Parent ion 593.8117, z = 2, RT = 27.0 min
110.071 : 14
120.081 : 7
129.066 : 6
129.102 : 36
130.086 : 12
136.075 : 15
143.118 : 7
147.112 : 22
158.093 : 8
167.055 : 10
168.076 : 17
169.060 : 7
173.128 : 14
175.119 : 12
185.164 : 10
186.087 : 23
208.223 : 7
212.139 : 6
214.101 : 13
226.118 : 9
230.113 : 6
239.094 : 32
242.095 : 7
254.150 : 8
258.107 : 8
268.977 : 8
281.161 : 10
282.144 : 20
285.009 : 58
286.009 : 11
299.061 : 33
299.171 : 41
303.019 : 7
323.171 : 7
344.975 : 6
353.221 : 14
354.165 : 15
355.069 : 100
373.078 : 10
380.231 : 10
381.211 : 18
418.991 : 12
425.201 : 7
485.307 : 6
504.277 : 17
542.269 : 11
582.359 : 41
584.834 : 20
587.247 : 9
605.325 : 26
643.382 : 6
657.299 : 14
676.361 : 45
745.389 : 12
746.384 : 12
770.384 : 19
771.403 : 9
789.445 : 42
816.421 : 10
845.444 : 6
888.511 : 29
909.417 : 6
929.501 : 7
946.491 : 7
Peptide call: QELAM[+31.9898]PPQIK
Est. probability: 0.90
Chemical formula: C51H87N13O17S; Monoisotopic mass: 1185.6064 Da; Matched intensity: 19%; Bonds covered: 6 of 9; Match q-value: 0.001
Ion assignments: y1-H2O at 129.102; y1-NH3 at 130.086; y1 at 147.112; a2 at 230.113; b2 at 258.107; b3-NH3 at 354.165; b4-NH3 at 425.201; y4 at 485.307; y5 at 582.359; b5-H2O at 587.247; y6 at 745.389; y7 at 816.421; b8-H2O at 909.417; y8 at 929.501

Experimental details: Enzyme: trypsin. Instrument = Q Exactive; fragmentation = HCD.